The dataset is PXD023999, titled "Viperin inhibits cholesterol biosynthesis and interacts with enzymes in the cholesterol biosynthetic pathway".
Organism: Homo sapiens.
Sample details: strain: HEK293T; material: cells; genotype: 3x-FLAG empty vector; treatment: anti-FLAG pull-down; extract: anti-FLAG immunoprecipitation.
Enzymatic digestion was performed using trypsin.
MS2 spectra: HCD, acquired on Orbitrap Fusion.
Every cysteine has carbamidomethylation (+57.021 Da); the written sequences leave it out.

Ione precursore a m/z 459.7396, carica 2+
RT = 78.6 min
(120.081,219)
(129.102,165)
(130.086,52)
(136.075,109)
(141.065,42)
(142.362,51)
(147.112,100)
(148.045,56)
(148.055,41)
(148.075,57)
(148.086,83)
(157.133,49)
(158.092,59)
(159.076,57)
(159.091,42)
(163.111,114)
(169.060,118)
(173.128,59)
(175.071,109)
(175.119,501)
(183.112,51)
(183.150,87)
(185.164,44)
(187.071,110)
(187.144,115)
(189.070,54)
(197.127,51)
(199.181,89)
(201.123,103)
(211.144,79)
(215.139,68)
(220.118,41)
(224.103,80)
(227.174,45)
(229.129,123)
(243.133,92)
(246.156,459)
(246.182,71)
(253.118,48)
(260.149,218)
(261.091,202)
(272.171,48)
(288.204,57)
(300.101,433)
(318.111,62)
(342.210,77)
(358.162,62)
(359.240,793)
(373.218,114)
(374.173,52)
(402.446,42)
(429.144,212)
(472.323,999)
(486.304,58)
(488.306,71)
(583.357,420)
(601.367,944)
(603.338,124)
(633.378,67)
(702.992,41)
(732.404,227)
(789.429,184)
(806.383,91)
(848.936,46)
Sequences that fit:
1) EGMELLAR - 99%
Modified residues: none
Molecular formula: C38H67N11O13S
Theoretical neutral mass: 917.4641 Da
Error: +0.6 ppm
Explained intensity: 67%
Backbone bonds with an ion: 7 of 7
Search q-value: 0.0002
Protein: Rab3 GTPase-activating protein non-catalytic subunit (RAB3GAP2, Q9H2M9)
Protein positions: 1323-1330
Precursor neutral mass: 917.465 Da
Stretches of unproven order: none
Annotated peaks:
175.119  y1
246.156  y2
359.240  y3
472.323  y4
601.367  y5
732.404  y6
789.429  y7
187.071  b2
318.111  b3
158.092  y1-NH3
229.129  y2-NH3
342.210  y3-NH3
583.357  y5-H2O
169.060  b2-H2O
300.101  b3-H2O
429.144  b4-H2O
159.076  a2
189.070  int GM
199.181  int LL-CO
215.139  int EL-CO
227.174  int LL
243.133  int EL
261.091  int ME
374.173  int MEL